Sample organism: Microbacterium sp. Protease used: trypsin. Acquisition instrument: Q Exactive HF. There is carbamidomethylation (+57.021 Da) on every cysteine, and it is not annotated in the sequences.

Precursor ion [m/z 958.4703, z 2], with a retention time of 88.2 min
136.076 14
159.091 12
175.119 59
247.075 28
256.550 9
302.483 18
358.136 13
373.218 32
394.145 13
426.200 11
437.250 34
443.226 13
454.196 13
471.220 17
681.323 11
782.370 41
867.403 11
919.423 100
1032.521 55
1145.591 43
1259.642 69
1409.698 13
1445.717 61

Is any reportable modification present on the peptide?
None to report.

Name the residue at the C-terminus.
R = arginine.

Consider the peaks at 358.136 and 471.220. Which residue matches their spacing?
A difference of 113.084 is observed; it matches leucine or isoleucine (L/I), residue mass 113.084.

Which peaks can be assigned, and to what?
y1 175.119
y3 437.250
y5 681.323
y6 782.370
y7 919.423
y8 1032.521
y9 1145.591
y10 1259.642
y11 1445.717
b4 358.136
b5 471.220
b5-NH3 454.196
b8-NH3 867.403
a5 443.226
imm Y 136.076
imm W 159.091

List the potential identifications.
GADNLWNLLHTEDYVR
ID confidence: 99%

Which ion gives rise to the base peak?
Ion y7 is the peak at m/z 919.423: the last 7 residues (HTEDYVR), charge 1+.

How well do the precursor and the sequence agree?
The m/z should be 958.4685 in theory, so the error is +1.9 ppm.

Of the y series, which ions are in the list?
y1, y3, y5, y6, y7, y8, y9, y10 and y11.

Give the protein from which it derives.
Isocitrate lyase (aceA, A0AAD3X355, Microbacterium maritypicum), residues 66 to 81 (shared; other genes: 1).